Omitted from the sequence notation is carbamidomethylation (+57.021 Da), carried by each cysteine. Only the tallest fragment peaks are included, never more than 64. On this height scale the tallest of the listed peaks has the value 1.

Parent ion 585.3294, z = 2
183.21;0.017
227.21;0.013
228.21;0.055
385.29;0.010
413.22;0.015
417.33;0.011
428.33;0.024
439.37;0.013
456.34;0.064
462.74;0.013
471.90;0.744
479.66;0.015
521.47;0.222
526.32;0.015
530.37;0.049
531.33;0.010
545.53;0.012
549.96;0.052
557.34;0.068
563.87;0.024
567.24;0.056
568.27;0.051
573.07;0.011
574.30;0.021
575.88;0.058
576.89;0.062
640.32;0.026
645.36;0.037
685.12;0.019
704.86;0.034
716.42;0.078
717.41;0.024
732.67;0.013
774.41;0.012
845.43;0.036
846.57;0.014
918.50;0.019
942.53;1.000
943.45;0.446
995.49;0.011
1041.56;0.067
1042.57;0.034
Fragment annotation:
530.37,y_4
645.36,y_5 +D
716.42,y_6 +A
845.43,y_7 +E
942.53,y_8 +P
471.90,y_8^2
1041.56,y_9 +V
521.47,y_9^2
228.21,b_2 +KV
640.32,b_6
531.33,y_4 isotope
717.41,y_6 isotope
846.57,y_7 isotope
943.45,y_8 isotope
1042.57,y_9 isotope
Candidate sequences:
1) KVPEADILER	99%
Mods: none
Error: -0.8 ppm
Bond coverage: 6 of 9
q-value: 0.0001
Protein match: Saposin B-type domain-containing protein (CHLRE_03g151700v5, A8J2L8)
Protein's organism: Chlamydomonas reinhardtii
Precursor neutral mass: 1168.644 Da
Residues the ladder does not order: I7-R10

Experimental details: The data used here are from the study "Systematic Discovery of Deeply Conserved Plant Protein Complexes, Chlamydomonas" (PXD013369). The analysed material came from Chlamydomonas reinhardtii. Protein cleavage by trypsin. The fragments were produced by CID. MS2 resolution: low (0.5 m/z tolerance).